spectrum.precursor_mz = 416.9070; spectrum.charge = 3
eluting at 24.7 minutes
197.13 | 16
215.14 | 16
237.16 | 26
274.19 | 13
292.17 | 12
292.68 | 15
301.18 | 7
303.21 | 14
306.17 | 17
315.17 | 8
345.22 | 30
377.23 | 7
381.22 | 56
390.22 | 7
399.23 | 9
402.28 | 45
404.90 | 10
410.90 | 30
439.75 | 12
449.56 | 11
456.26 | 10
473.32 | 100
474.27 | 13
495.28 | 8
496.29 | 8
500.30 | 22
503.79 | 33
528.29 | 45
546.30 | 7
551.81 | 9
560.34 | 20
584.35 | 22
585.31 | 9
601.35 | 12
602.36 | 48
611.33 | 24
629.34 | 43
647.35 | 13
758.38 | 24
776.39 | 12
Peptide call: EIRFTEAVRK - 0.99
Modifications: none | Elemental formula: C55H93N17O16 | Calculated monoisotopic mass: 1247.6986 Da | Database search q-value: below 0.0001 | Protein: Tubulin monoglutamylase TTLL4 (TTLL4, Q14679) | Residues: 333-342 | Protein's organism: Homo sapiens | Order not fixed by the main ion series: none
Peak identities:
473.32	y4
381.22	b3-H2O
602.36	y5
402.28	y3
528.29	b4-H2O
629.34	b5-H2O
503.79	y8++
410.90	p-H2O+++
237.16	y4++
758.38	b6-H2O
584.35	y5-H2O
560.34	y9++
215.14	a2
292.68	y5-H2O++
303.21	y2
647.35	b5
776.39	b6
456.26	internal EAVR
399.23	b3
551.81	b9++
495.28	y8-NH3++
315.17	b5-H2O++
546.30	b4

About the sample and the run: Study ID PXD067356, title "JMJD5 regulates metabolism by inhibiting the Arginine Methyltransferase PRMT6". The study covers Homo sapiens and Mus musculus. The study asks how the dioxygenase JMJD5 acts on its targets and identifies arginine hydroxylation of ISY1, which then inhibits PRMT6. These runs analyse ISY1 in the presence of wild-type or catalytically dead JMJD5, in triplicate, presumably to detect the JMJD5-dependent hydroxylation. Recorded for this sample: genotype: JMJD5 wild type. Protein cleavage by trypsin. Fragment spectra were generated by HCD and measured on Orbitrap Fusion Lumos.